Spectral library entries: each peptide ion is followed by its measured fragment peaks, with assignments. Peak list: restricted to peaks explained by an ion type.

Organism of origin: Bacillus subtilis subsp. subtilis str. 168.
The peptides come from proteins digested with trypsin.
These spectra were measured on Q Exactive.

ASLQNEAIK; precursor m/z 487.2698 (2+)
101.071:27 [immonium Q] | 129.102:57 [y1-H2O] | 130.087:44 [y1-NH3] | 131.082:73 [a2] | 147.113:100 [y1] | 159.077:58 [b2] | 254.150:25 [b3-H2O] | 260.196:52 [y2]
315.130:39 [internal NEA] | 331.234:25 [y3] | 574.320:85 [y5] | 684.368:18 [y6-H2O] | 685.353:53 [y6-NH3] | 702.377:96 [y6] | 815.460:56 [y7] | 902.494:16 [y8]
Match confidence: secure, 99%